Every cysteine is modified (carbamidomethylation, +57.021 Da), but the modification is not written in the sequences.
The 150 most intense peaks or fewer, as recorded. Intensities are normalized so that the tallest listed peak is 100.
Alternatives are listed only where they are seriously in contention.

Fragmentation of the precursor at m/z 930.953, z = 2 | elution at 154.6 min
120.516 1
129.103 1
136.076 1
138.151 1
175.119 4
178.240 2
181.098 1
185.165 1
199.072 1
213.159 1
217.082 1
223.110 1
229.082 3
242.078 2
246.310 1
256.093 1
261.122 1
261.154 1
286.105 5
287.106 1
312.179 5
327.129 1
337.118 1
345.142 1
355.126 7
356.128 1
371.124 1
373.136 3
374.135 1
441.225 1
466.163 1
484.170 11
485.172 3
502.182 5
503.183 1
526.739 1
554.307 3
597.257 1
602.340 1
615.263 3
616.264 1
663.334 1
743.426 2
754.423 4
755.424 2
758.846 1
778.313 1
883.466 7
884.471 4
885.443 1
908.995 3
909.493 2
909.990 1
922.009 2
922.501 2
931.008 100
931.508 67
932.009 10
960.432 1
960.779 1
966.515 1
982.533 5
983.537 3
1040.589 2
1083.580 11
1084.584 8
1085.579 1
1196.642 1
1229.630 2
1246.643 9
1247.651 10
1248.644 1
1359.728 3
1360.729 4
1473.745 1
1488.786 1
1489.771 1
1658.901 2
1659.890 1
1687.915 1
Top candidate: (ac)-ADGSELYTVESILEHR
ID confidence: 0.99
Could also be: none in contention
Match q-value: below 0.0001
From protein: Chromo domain-containing protein cec-1 (cec-1, P34618)
Protein's organism: Caenorhabditis elegans
Measured neutral mass: 1859.891 Da
Order taken from the database: A1-D2, S11-I12
Labelled peaks: 136.076 (Imm-Y) | 175.119 (y1) | 199.072 (SE-H2O internal) | 217.082 (SE internal) | 229.082 (b2) | 286.105 (b3) | 287.106 (b3 isotope) | 312.179 (y2) | 345.142 (a4) | 355.126 (b4-H2O) | 356.128 (b4-H2O isotope) | 373.136 (b4) | 441.225 (y3) | 484.170 (b5-H2O) | 485.172 (b5-H2O isotope) | 502.182 (b5) | 503.183 (b5 isotope) | 554.307 (y4) | 597.257 (b6-H2O) | 615.263 (b6) | 616.264 (b6 isotope) | 754.423 (y6) | 755.424 (y6 isotope) | 883.466 (y7) | 884.471 (y7 isotope) | 960.432 (b9-H2O) | 982.533 (y8) | 983.537 (y8 isotope) | 1083.580 (y9) | 1084.584 (y9 isotope) | 1085.579 (y9 2nd isotope) | 1229.630 (y10-NH3) | 1246.643 (y10) | 1247.651 (y10 isotope) | 1248.644 (y10 2nd isotope) | 1359.728 (y11) | 1360.729 (y11 isotope) | 1488.786 (y12)

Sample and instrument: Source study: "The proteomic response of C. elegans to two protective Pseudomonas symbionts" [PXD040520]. Species sampled: Caenorhabditis elegans. Peptides were generated by digestion with trypsin. MS instrument: Orbitrap Fusion Lumos | fragmentation: HCD.